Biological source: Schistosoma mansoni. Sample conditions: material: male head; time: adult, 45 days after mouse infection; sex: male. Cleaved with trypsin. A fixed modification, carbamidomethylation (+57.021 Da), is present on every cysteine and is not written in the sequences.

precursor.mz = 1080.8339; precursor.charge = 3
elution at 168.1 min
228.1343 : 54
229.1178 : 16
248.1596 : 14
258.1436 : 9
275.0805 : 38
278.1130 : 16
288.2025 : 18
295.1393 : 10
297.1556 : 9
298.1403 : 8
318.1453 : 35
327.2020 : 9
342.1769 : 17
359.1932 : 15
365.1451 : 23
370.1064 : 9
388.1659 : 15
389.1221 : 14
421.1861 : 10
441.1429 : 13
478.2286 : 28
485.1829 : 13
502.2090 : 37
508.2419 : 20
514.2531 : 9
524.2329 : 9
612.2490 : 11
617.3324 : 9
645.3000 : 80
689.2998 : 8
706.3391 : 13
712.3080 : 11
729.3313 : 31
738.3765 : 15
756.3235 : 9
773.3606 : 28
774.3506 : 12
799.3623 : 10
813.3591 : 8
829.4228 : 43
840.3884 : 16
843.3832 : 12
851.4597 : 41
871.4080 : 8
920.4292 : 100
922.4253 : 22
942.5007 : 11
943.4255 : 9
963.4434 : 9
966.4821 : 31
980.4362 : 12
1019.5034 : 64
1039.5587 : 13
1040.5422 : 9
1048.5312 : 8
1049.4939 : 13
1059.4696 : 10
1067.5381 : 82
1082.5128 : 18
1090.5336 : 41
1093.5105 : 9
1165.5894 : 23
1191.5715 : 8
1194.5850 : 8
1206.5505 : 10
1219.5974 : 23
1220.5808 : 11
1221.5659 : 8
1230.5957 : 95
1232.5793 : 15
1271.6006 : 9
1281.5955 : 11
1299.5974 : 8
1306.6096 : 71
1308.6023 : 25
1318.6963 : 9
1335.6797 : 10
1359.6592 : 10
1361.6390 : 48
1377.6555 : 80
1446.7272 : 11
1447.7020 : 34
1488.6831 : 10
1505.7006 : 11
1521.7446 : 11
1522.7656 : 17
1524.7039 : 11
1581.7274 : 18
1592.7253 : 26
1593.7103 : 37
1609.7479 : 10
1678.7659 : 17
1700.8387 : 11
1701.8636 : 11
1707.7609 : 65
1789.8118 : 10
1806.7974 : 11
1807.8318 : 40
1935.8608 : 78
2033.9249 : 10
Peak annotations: 248.1596 [y2 +TK]; 508.2419 [y4 +ME]; 645.3000 [y5 +H]; 773.3606 [y6 +Q]; 920.4292 [y7 +F]; 1019.5034 [y8 +V]; 1090.5336 [y9 +A]; 1306.6096 [y11 +SE]; 1377.6555 [y12 +A]; 1505.7006 [y13 +Q]; 1592.7253 [y14 +S]; 1707.7609 [y15 +D]; 1935.8608 [y17 +EV]; 228.1343 [b2 +NI]; 342.1769 [b3 +N]; 502.2090 [b4 +C]; 729.3313 [b6 +NL]; 1206.5505 [b10]; 359.1932 [y3-18]; 756.3235 [y6-17]; 1488.6831 [y13-17]; 1789.8118 [y16-17]; 1361.6390 [y24-17^2+]; 485.1829 [b4-17]; 712.3080 [b6-17]; 229.1178 [VE internal]; 275.0805 [NC internal]; 278.1130 [YN internal]; 327.2020 [NLV internal]; 365.1451 [SYN internal]; 388.1659 [INC internal]; 389.1221 [NCN internal]; 478.2286 [NLSY internal]
Peptide: NINCNLSYNLVEVDSQASEAVFQHMETK - firm
Modifications: only the fixed ones
Elemental formula: C137H214N38O49S2
Monoisotopic mass: 3239.4863 Da
Error: -2.0 ppm
Intensity explained: 50%
Taxon: Schistosoma mansoni
Order not fixed by the main ion series: N1-I2, N5-L6, S7-L10, E12-V13, S18-E19, M25-E26, T27-K28